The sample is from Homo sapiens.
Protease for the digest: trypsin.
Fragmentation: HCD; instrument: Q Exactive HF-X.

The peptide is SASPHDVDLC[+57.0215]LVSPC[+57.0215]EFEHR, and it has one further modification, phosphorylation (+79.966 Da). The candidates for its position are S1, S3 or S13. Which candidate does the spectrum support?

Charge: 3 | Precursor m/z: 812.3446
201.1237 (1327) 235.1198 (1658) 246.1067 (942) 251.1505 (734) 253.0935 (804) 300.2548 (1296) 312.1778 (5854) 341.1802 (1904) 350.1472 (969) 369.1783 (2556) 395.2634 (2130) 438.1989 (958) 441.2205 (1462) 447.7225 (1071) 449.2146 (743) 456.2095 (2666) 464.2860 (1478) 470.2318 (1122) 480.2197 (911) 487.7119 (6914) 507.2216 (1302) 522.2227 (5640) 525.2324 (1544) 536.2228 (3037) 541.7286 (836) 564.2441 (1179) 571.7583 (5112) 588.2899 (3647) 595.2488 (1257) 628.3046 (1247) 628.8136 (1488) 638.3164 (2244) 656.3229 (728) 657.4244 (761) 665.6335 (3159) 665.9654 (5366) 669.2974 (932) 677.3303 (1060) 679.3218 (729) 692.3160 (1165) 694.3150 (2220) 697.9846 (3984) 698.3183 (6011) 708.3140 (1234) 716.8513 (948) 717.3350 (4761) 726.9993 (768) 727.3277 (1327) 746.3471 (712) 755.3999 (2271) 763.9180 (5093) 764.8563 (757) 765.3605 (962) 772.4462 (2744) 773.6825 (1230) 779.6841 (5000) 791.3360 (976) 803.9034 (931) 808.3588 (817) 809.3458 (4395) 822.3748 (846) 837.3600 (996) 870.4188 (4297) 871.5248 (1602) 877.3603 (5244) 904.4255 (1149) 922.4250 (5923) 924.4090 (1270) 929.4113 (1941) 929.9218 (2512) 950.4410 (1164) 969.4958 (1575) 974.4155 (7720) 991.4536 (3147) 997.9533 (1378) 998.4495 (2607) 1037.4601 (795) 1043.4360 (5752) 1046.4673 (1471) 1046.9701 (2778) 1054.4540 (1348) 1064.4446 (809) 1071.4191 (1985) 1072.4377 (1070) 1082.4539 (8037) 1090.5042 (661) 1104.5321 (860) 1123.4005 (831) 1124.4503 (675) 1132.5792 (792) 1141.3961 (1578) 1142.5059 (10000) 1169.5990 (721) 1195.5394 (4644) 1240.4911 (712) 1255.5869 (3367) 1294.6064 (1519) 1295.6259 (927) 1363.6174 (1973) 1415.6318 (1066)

S13 bears the modification, and the peptide is SASPHDVDLC[+57.0215]LVS[+79.9663]PC[+57.0215]EFEHR. Evidence: b9 at 922.4250, b10 at 1082.4539 and b11 at 1195.5394. Fits S13. Does not fit S3. The assignment to S13 agrees with b9 at 922.4250, b10 at 1082.4539 and b11 at 1195.5394, while the assignment to S1 does not.

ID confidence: 99%
Fragment assignments:
312.1778 → y2
441.2205 → y3
588.2899 → y4
717.3350 → y5
877.3603 → y6
974.4155 → y7
487.7119 → y7^2+
1141.3961 → y8
1240.4911 → y9
246.1067 → b3
480.2197 → b5
595.2488 → b6
694.3150 → b7
809.3458 → b8
922.4250 → b9
1082.4539 → b10
541.7286 → b10^2+
1195.5394 → b11
1294.6064 → b12
1043.4360 → y8-98
1123.4005 → y8-18
522.2227 → y8-98^2+
1142.5059 → y9-98
571.7583 → y9-98^2+
1255.5869 → y10-98
628.3046 → y10-98^2+
1415.6318 → y11-98
708.3140 → y11-98^2+
764.8563 → y12-98^2+
822.3748 → y13-98^2+
929.4113 → y15-98^2+
997.9533 → y16-98^2+
1046.4673 → y17-98^2+
791.3360 → b8-18
904.4255 → b9-18
1064.4446 → b10-18
1363.6174 → b13-98
779.6841 → parent-98^3+
235.1198 → internal PH
253.0935 → internal HD
350.1472 → internal PHD
449.2146 → internal PHDV
564.2441 → internal PHDVD
765.3605 → y12-98^2+ iso1
998.4495 → y16-98^2+ iso1
1046.9701 → y17-98^2+ iso1